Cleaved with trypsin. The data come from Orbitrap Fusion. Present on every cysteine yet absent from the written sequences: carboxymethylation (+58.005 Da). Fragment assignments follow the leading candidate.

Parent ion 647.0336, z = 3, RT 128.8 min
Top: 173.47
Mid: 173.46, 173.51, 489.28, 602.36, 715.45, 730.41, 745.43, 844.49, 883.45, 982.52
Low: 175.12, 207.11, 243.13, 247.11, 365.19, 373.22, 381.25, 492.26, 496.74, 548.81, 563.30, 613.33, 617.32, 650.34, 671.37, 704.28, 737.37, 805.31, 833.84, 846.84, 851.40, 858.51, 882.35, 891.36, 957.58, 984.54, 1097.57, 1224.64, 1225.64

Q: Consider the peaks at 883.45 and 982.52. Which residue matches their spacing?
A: For a gap of 99.07, the match is valine (V), with residue mass 99.07.

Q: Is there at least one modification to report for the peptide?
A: No.

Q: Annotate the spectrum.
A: {"175.12": "y1", "489.28": "y4", "602.36": "y5", "671.37": "b6", "715.45": "y6", "844.49": "y7", "883.45": "b8", "957.58": "y8", "982.52": "b9", "1224.64": "b11", "1225.64": "b11 M+1"}

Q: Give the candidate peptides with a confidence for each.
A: NSLKDLPDVLELISQVR
Assignment confidence: very high, 99%

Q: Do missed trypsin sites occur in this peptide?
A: The enzyme failed to cut after K4, giving a count of 1.

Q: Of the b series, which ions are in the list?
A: b6, b8, b9 and b11.